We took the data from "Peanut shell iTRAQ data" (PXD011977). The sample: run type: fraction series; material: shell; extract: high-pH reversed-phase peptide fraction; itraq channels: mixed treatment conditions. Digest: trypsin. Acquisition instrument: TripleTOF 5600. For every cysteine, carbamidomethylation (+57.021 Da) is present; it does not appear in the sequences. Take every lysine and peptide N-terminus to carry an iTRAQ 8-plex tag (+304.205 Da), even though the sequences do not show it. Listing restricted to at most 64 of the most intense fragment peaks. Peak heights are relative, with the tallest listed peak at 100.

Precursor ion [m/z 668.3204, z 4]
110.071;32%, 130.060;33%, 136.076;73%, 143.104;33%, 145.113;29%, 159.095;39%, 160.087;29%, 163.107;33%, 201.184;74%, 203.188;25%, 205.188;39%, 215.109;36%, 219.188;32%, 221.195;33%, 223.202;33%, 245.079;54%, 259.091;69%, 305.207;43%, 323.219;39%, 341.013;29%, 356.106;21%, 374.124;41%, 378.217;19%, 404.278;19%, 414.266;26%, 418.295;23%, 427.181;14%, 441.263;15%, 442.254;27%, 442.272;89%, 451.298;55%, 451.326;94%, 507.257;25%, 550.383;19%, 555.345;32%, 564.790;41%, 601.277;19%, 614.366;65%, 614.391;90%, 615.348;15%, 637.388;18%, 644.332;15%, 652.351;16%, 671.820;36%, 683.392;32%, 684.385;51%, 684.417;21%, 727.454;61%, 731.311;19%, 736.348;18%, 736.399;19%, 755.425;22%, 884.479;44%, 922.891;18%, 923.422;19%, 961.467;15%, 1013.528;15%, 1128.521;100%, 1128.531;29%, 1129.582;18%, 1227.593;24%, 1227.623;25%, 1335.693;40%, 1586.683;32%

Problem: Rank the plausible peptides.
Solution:
  HLEAEEDVDEDEEVIYK (near certain)

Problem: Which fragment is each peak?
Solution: 451.326 = y1, 614.391 = y2, 727.454 = y3, 442.272 = b1, 555.345 = b2, 684.385 = b3, 755.425 = b4, 378.217 = b4++, 884.479 = b5, 1013.528 = b6, 507.257 = b6++, 1128.531 = b7, 1227.623 = b8, 671.820 = b9++, 736.348 = b10++, 1586.683 = b11, 922.891 = b13++, 414.266 = a1, 110.071 = immonium H, 136.076 = immonium Y, 305.207 = tag ion

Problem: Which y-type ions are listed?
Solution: y1, y2 and y3.